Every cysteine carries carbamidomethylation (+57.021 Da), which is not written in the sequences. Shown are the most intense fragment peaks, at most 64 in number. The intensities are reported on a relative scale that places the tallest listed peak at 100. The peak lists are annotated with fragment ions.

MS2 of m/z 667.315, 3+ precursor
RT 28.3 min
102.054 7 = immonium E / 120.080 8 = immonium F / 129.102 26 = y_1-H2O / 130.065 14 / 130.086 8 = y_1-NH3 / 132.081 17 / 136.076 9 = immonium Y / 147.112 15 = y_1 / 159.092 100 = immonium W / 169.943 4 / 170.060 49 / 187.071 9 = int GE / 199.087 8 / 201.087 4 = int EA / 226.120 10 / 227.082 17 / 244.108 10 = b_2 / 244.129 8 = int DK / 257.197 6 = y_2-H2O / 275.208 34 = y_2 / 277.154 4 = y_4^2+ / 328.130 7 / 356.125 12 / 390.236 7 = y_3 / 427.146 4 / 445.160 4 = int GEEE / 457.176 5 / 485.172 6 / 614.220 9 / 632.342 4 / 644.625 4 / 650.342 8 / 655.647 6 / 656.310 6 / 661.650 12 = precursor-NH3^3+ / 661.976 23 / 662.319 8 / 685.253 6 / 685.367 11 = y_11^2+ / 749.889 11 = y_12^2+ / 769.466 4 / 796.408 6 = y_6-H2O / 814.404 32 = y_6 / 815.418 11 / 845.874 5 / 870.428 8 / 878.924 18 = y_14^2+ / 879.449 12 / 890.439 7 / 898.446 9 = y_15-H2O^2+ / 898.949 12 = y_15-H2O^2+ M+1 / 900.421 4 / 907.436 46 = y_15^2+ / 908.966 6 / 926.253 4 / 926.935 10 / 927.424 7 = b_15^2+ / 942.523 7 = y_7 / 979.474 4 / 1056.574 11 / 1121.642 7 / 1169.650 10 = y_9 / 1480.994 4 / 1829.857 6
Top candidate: WGEEEAELNKNFYDKK [near certain, 99%]
PTMs: none
Monoisotopic mass: 1998.9323 Da
Backbone bonds with an ion: 11 of 15
Taxon: Homo sapiens
Order not shown by the fragments: A6-E7, L8-N9, N11-F12

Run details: Biological source: Homo sapiens. The digesting enzyme was trypsin. Fragmentation | HCD.